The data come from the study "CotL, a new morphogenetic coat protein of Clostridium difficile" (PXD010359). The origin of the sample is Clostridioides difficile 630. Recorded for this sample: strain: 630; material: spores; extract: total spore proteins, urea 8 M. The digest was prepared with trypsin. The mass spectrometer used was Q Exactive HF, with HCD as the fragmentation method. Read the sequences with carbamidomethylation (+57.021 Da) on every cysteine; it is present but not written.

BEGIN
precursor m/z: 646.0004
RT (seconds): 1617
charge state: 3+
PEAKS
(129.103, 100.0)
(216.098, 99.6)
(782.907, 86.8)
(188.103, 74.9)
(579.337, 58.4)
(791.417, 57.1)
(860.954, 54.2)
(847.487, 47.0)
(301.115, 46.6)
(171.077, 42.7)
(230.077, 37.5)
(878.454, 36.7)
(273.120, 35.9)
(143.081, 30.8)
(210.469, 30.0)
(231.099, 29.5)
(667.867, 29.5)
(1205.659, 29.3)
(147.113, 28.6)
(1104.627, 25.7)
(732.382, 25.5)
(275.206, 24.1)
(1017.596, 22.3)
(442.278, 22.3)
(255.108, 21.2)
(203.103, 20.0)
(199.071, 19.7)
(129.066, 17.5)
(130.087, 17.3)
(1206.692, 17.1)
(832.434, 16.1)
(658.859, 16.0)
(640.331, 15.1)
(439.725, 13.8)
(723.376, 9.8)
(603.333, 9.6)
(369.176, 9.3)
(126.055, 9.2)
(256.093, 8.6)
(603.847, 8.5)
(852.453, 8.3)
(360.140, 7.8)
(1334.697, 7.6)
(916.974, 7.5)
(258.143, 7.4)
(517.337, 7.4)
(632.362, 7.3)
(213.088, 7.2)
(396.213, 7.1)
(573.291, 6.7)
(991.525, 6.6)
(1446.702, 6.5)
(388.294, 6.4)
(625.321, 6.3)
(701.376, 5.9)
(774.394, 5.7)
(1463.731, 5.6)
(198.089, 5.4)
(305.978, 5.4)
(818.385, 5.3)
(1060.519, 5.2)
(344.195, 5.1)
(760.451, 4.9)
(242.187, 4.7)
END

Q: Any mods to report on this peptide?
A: No, none.

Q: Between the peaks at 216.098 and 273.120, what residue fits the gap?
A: Measured gap 57.022 versus residue mass 57.021: a match to glycine (G).

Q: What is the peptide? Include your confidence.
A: NTGVTEETSGISKDEIKK (confident)

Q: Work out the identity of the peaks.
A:
* 147.11 = y1+
* 275.21 = y2+
* 388.29 = y3+
* 517.34 = y4+
* 632.36 = y5+
* 760.45 = y6+
* 847.49 = y7+
* 1017.60 = y9+
* 1104.63 = y10+
* 1205.66 = y11+
* 603.33 = y11++
* 1334.70 = y12+
* 667.87 = y12++
* 1463.73 = y13+
* 732.38 = y13++
* 782.91 = y14++
* 832.43 = y15++
* 860.95 = y16++
* 216.10 = b2+
* 273.12 = b3+
* 129.10 = y1-H2O+
* 130.09 = y1-NH3+
* 658.86 = y12-H2O++
* 723.38 = y13-H2O++
* 774.39 = y14-NH3++
* 852.45 = y16-NH3++
* 198.09 = b2-H2O+
* 199.07 = b2-NH3+
* 255.11 = b3-H2O+
* 256.09 = b3-NH3+
* 188.10 = a2+
* 640.33 = p-NH3+++
* 203.10 = internal-TE-CO
* 213.09 = internal-TE-H2O
* 231.10 = internal-TE
* 242.19 = internal-IK
* 258.14 = internal-TGV
* 360.14 = internal-TEE

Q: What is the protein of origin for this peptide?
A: Glycine reductase complex component C subunit beta (Protein PC beta) (grdC, Q185M4), residues 477 to 494.

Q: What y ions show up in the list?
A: y1, y2, y3, y4, y5, y6, y7, y9, y10, y11, y12, y13, y14, y15 and y16.

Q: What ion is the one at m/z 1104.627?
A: You are looking at y10+ at m/z 1104.627, which corresponds to the last 10 residues (SGISKDEIKK), charge 1+.

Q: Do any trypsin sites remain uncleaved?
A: Yes, 2: after K13 and K17.